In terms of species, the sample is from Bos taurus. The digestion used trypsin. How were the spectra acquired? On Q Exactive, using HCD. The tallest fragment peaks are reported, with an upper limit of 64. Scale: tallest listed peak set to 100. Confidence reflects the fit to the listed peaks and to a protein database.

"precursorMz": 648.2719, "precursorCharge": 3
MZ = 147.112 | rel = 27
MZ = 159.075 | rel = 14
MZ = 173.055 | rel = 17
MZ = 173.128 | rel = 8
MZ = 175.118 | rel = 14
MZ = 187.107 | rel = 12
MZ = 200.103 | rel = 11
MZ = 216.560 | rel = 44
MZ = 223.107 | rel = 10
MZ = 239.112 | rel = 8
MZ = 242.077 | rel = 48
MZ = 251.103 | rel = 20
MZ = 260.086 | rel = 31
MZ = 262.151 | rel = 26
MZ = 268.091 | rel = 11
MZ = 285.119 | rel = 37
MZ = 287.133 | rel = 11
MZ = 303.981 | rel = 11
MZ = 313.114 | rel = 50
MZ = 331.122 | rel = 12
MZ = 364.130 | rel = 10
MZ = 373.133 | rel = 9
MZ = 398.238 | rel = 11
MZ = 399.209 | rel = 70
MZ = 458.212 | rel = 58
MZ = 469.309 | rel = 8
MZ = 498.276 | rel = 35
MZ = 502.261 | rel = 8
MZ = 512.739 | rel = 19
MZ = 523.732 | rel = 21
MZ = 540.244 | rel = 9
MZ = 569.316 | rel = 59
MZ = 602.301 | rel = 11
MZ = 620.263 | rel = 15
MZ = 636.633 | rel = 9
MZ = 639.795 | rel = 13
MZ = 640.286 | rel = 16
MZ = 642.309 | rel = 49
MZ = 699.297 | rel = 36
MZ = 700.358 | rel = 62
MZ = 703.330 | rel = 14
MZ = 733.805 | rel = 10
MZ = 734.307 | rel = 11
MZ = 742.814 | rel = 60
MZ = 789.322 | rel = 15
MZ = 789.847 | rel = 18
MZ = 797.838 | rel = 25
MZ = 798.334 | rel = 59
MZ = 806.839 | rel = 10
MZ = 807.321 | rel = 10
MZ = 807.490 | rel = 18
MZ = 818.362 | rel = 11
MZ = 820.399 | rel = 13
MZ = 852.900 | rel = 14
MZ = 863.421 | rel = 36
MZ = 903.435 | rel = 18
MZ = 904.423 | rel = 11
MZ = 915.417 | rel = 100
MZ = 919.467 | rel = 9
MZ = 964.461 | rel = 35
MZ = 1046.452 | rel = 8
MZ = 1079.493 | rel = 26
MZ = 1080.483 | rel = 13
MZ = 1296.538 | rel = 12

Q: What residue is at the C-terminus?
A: Arginine, R.

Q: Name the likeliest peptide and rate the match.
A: GDSAQSTGC(+57.02)DTYMAVHSR (very high)

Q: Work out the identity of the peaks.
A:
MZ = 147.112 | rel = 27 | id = n/a
MZ = 159.075 | rel = 14 | id = int. SA
MZ = 173.055 | rel = 17 | id = b2
MZ = 173.128 | rel = 8 | id = n/a
MZ = 175.118 | rel = 14 | id = y1
MZ = 187.107 | rel = 12 | id = n/a
MZ = 200.103 | rel = 11 | id = int. AQ
MZ = 216.560 | rel = 44 | id = n/a
MZ = 223.107 | rel = 10 | id = n/a
MZ = 239.112 | rel = 8 | id = n/a
MZ = 242.077 | rel = 48 | id = b3-H2O
MZ = 251.103 | rel = 20 | id = n/a
MZ = 260.086 | rel = 31 | id = b3
MZ = 262.151 | rel = 26 | id = y2
MZ = 268.091 | rel = 11 | id = n/a
MZ = 285.119 | rel = 37 | id = n/a
MZ = 287.133 | rel = 11 | id = int. SAQ
MZ = 303.981 | rel = 11 | id = n/a
MZ = 313.114 | rel = 50 | id = b4-H2O
MZ = 331.122 | rel = 12 | id = b4
MZ = 364.130 | rel = 10 | id = n/a
MZ = 373.133 | rel = 9 | id = n/a
MZ = 398.238 | rel = 11 | id = n/a
MZ = 399.209 | rel = 70 | id = y3
MZ = 458.212 | rel = 58 | id = n/a
MZ = 469.309 | rel = 8 | id = n/a
MZ = 498.276 | rel = 35 | id = y4
MZ = 502.261 | rel = 8 | id = n/a
MZ = 512.739 | rel = 19 | id = n/a
MZ = 523.732 | rel = 21 | id = n/a
MZ = 540.244 | rel = 9 | id = y9^2+
MZ = 569.316 | rel = 59 | id = y5
MZ = 602.301 | rel = 11 | id = n/a
MZ = 620.263 | rel = 15 | id = y10^2+
MZ = 636.633 | rel = 9 | id = n/a
MZ = 639.795 | rel = 13 | id = n/a
MZ = 640.286 | rel = 16 | id = n/a
MZ = 642.309 | rel = 49 | id = n/a
MZ = 699.297 | rel = 36 | id = y12^2+
MZ = 700.358 | rel = 62 | id = y6
MZ = 703.330 | rel = 14 | id = n/a
MZ = 733.805 | rel = 10 | id = y13-H2O^2+
MZ = 734.307 | rel = 11 | id = y13-NH3^2+
MZ = 742.814 | rel = 60 | id = y13^2+
MZ = 789.322 | rel = 15 | id = n/a
MZ = 789.847 | rel = 18 | id = n/a
MZ = 797.838 | rel = 25 | id = y14-H2O^2+
MZ = 798.334 | rel = 59 | id = y14-NH3^2+
MZ = 806.839 | rel = 10 | id = y14^2+
MZ = 807.321 | rel = 10 | id = n/a
MZ = 807.490 | rel = 18 | id = n/a
MZ = 818.362 | rel = 11 | id = n/a
MZ = 820.399 | rel = 13 | id = n/a
MZ = 852.900 | rel = 14 | id = n/a
MZ = 863.421 | rel = 36 | id = y7
MZ = 903.435 | rel = 18 | id = n/a
MZ = 904.423 | rel = 11 | id = n/a
MZ = 915.417 | rel = 100 | id = n/a
MZ = 919.467 | rel = 9 | id = n/a
MZ = 964.461 | rel = 35 | id = y8
MZ = 1046.452 | rel = 8 | id = n/a
MZ = 1079.493 | rel = 26 | id = y9
MZ = 1080.483 | rel = 13 | id = n/a
MZ = 1296.538 | rel = 12 | id = y11
Probably co-isolated: YSMPDNSPETR, charge 2, m/z 648.78; its peaks: 251.103 b2, 502.261 y4, 703.330 y6, 818.362 y7, 915.417 y8, 1046.452 y9